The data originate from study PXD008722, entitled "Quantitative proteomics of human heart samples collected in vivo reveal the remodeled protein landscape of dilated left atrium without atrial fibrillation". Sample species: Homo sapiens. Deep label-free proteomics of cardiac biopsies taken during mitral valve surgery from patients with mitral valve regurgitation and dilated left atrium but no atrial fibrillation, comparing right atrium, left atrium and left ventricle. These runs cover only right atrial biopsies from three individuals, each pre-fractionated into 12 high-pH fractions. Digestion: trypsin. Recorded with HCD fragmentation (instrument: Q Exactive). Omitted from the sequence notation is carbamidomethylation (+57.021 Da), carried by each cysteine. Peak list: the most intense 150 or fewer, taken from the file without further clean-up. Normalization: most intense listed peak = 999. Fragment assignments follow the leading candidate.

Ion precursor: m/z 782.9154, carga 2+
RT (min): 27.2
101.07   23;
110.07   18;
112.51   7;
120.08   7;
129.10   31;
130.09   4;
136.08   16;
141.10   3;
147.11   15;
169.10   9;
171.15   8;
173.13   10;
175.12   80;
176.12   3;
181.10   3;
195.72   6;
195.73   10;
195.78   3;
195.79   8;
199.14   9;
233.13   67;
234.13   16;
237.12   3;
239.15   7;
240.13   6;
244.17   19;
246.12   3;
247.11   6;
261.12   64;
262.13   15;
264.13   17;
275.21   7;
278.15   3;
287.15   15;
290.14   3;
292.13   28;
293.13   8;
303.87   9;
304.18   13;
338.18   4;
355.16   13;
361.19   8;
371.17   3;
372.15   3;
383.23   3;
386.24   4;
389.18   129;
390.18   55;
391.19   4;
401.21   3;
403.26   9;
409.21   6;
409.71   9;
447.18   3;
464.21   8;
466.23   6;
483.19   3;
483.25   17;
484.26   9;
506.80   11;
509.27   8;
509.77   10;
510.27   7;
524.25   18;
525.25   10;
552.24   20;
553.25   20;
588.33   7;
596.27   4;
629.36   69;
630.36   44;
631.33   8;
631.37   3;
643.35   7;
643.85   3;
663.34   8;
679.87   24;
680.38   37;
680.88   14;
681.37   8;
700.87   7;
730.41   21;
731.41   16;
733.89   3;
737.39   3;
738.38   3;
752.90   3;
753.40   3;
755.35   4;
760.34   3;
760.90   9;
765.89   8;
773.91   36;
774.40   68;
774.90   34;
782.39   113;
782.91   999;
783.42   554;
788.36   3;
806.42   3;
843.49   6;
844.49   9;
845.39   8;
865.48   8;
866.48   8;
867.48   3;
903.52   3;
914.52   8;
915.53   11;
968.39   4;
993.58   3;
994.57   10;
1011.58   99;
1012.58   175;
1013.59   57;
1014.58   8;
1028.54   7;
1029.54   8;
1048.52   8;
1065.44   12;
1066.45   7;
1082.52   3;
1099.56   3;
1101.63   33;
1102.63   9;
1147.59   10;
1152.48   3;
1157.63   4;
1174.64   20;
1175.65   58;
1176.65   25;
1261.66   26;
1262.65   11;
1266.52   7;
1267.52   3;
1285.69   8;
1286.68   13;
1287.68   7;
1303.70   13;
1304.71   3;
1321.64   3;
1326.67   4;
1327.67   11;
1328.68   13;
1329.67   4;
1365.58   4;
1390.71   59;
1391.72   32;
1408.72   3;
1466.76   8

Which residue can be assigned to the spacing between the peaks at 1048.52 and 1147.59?
Difference 99.07, in line with valine (V) (residue mass 99.07).

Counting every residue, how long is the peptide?
It contains 13 residues.

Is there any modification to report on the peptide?
No modifications to list.

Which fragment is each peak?
F immonium (120.08), y(1) (175.12), y(1) 13C (176.12), b(2)-NH3 (287.15), y(2) (290.14), b(2) (304.18), y(3)-NH3 (401.21), b(3)-NH3 (447.18), b(3) (464.21), b(8)-H2O++ (466.23), y(11)++ (631.33), y(12)-NH3++ (700.87), precursor-H2O++ (773.91), precursor-NH3++ (774.40), precursor-NH3++ 13C (774.90), precursor++ (782.91), precursor++ 13C (783.42), y(8) (903.52), b(9) (1048.52), y(10) (1101.63), y(10) 13C (1102.63), b(10) (1147.59), y(11) (1261.66), y(11) 13C (1262.65), b(12) (1390.71), b(12) 13C (1391.72)

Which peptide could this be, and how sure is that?
FRCPTSLSVVKDR, confident, 98%
Likely also present: PYQYPALTPEQKK (2+, m/z 781.91): y(1) (147.11), b(2) (261.12), y(2) (275.21), b(3) (389.18), y(3) (403.26), b(4) (552.24), y(5) (629.36), y(6) (730.41), y(7) (843.49), y(8) (914.52), y(9) (1011.58), y(10) (1174.64)